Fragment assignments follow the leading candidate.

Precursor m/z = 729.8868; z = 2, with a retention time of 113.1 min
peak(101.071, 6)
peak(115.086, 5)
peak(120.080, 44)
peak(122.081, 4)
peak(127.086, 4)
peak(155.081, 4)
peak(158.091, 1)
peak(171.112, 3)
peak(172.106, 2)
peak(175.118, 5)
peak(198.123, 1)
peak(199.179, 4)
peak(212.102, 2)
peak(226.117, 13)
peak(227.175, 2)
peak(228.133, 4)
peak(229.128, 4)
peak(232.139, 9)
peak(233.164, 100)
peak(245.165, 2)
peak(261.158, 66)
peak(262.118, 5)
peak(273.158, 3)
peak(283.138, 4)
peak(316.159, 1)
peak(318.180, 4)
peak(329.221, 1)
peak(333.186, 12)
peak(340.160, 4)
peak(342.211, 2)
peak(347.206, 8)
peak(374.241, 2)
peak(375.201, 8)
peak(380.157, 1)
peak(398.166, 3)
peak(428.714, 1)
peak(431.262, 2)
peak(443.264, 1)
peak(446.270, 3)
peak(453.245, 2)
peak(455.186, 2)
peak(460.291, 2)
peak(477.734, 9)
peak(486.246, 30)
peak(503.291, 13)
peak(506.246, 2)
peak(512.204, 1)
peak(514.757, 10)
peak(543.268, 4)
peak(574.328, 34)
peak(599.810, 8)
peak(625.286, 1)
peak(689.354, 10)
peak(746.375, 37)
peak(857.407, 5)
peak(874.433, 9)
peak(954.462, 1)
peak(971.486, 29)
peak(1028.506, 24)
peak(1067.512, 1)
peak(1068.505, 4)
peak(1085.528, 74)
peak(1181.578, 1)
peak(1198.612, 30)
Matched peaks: 175.12 -> y1 +R | 232.14 -> y2 +G | 333.19 -> y3 +T | 446.27 -> y4 +L | 503.29 -> y5 +G | 574.33 -> y6 +A | 689.35 -> y7 +D | 746.38 -> y8 +G | 874.43 -> y9 +Q | 971.49 -> y10 +P | 486.25 -> y10++ | 1028.51 -> y11 +G | 514.76 -> y11++ | 1085.53 -> y12 +G | 543.27 -> y12++ | 1198.61 -> y13 +I | 599.81 -> y13++ | 261.16 -> b2 +FI | 374.24 -> b3 +I | 431.26 -> b4 +G | 158.09 -> y1-NH3 | 316.16 -> y3-NH3 | 857.41 -> y9-NH3 | 428.71 -> y9-H2O++ | 954.46 -> y10-NH3 | 477.73 -> y10-NH3++ | 506.25 -> y11-NH3++ | 1067.51 -> y12-H2O | 1068.51 -> y12-NH3 | 1181.58 -> y13-NH3 | 233.16 -> a2 | 127.09 -> internal GP-CO | 155.08 -> internal GP | 171.11 -> internal IG | 198.12 -> internal PQ-CO | 199.18 -> internal II-CO | 212.10 -> internal GGP | 226.12 -> internal PQ | 227.18 -> internal II | 228.13 -> internal IGG | 283.14 -> internal GPQ | 340.16 -> internal GGPQ | 398.17 -> internal PQGD | 101.07 -> Q immonium | 120.08 -> F immonium
Suggested sequence: FIIGGPQGDAGLTGR
Chance of being right: 99%
Close rivals: nothing close
Chemical formula: C64H103N19O20; Monoisotopic mass: 1457.7627 Da; Share of listed intensity explained: 92%; Precursor neutral mass: 1457.759 Da; Order taken from the database: F1-I2

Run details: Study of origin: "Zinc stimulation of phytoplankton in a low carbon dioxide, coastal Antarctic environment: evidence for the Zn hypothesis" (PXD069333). Sample conditions: organism: marine phytoplankton community (marine metagenome); material: seawater particulate biomass on GFF filter; setting: coastal Antarctic surface ocean, shipboard incubation; treatment: iron. Proteins were digested with trypsin. Instrument of acquisition: Orbitrap Fusion.